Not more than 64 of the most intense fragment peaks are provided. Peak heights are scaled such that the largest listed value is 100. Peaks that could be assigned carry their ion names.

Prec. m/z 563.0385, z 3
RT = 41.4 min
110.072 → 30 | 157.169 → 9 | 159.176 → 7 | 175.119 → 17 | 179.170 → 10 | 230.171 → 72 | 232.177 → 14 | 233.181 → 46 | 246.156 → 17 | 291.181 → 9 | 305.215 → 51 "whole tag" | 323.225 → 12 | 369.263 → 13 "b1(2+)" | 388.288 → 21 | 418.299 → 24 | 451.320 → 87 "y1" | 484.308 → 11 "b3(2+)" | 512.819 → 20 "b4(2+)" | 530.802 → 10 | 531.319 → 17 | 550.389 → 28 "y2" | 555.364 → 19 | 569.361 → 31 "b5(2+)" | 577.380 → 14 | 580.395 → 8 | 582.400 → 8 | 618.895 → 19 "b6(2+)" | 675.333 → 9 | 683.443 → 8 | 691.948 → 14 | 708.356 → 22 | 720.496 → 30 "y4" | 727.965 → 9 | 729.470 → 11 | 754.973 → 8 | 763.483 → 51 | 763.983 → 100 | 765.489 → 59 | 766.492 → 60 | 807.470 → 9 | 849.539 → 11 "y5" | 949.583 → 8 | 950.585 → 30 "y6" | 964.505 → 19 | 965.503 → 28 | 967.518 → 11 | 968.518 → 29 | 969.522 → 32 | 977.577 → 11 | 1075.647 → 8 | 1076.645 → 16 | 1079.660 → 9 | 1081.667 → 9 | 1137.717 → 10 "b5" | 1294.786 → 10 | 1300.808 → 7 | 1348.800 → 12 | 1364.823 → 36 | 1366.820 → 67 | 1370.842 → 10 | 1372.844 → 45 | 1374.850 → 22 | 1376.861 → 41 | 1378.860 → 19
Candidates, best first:
* [TMTpro]-K[TMTpro]TEGLVK[TMTpro] - 99%
Precursor mass error: +4.5 ppm; Explained intensity: 22%; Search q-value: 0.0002; From protein: Transcription intermediary factor 1-alpha (TRIM24, O15164); Residues: 893-899; Protein's organism: Homo sapiens; Neutral mass: 1686.094 Da; Order not shown by the fragments: none

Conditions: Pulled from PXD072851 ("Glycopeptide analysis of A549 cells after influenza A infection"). Host proteins cross-linked to influenza A haemagglutinin were knocked down by siRNA in A549 cells, and the effect on the host proteome and on haemagglutinin glycosylation after infection was measured. Full proteome and glycopeptide-enriched samples were TMT-labelled, pooled and pre-fractionated before LC-MS/MS; these runs are full-proteome fractions of one TMT set. Experimental condition: organism: Homo sapiens; influenza A virus; strain: A549; material: cells; fraction: F14. Enzyme: trypsin. The peptide ions were fragmented by HCD.